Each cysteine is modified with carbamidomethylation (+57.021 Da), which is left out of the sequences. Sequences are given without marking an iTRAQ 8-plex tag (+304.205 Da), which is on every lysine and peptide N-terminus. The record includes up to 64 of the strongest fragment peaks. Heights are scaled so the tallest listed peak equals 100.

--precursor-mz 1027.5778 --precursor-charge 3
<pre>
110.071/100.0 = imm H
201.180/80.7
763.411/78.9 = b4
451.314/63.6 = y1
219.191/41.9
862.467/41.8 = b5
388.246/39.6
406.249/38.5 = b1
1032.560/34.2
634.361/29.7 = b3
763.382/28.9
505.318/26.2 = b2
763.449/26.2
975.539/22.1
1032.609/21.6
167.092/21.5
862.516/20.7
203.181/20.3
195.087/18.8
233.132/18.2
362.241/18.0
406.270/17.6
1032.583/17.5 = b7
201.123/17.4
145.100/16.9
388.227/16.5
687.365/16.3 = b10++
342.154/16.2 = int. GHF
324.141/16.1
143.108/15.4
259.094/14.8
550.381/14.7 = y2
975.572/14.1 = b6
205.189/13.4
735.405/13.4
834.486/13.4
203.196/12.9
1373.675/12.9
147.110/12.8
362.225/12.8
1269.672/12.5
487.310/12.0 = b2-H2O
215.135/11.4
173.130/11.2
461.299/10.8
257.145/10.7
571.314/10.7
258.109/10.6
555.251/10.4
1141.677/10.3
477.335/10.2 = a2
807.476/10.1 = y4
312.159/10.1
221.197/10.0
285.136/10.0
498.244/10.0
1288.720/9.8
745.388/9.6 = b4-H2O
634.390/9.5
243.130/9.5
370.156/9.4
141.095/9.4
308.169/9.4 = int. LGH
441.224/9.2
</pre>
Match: TVEEVLGHFGVNESTGLSLEQVK
Estimated probability: 90%
Modifications: only the fixed ones | Formula: C122[13C]14H222N34[15N]2O44 | Calculated monoisotopic mass: 3079.6651 Da | Intensity explained: 38% | Cleavages seen: 11 of 22 | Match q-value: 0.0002 | Protein match: Sarcoplasmic/endoplasmic reticulum calcium ATPase 2 (Atp2a2, P11507) | Location: 8-30 | Order taken from the database: H8-G10, V11-L19, E20-Q21

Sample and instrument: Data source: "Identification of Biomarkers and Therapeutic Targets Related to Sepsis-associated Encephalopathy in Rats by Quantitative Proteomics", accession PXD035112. Organism(s): Rattus norvegicus. Conditions of this sample: strain: Sprague-Dawley; material: whole brain tissue; time: 24 h after surgery; mixed groups: cecal ligation and puncture sepsis and sham surgery. Cleavage enzyme: trypsin. The spectra were recorded on TripleTOF 5600.